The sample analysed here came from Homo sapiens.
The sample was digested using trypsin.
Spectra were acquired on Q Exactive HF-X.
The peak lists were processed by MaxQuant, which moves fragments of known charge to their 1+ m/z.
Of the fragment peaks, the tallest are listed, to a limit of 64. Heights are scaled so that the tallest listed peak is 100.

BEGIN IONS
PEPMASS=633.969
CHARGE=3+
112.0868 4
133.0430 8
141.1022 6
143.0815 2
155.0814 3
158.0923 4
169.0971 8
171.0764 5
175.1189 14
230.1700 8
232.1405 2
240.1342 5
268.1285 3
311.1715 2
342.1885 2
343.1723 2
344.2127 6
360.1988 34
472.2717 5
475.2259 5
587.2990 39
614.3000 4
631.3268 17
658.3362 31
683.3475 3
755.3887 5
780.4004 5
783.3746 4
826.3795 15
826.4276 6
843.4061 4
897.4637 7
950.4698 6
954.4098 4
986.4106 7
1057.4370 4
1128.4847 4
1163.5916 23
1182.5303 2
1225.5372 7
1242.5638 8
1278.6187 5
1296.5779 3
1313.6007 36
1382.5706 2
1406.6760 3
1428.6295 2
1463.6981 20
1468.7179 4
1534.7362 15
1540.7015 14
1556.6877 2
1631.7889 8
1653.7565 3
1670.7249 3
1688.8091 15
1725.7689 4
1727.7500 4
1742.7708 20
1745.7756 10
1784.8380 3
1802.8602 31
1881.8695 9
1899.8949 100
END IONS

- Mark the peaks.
  - y(1) +R, 175.12
- y(2) +G, 232.14
- y(3) +Q, 360.20
- y(4) +D, 475.23
- y(5) +R, 631.33
- y(7) +PD, 843.41
- y(11), 1242.56
- y(12) +A, 1313.60
- y(13) +D, 1428.63
- y(14) +Q, 1556.69
- b(1) +[+229.1629]-N, 344.21
- b(2) +Q, 472.27
- b(3) +D, 587.30
- b(4) +A, 658.34
- b(5) +P, 755.39
- b(6) +A, 826.43
- b(7) +A, 897.46
- b(12), 1540.70
- b(14) +QG, 1725.77
- y(1)-17, 158.09
- y(3)-18, 342.19
- y(3)-17, 343.17
- y(5)-17, 614.30
- y(7)-17, 826.38
- y(8)-17, 986.41
- y(10)-17, 1128.48
- y(11)-17, 1225.54
- y(12)-17, 1296.58
- parent, 1899.89
- int AP-28, 141.10
- int AA, 143.08
- int AP, 169.10
- int APA, 240.13
- int APAA, 311.17
- imm R-17, 112.09
- imm C(cam), 133.04
- whole tag, 230.17

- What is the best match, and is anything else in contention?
    [+229.1629]-NQDAPAAC[+57.0215]PDRDQGR 99%

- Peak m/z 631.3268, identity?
  m/z 631.3268 = y(5); the last 5 residues (RDQGR), charge 1+.

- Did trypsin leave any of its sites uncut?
  Missed sites: 1, after R11.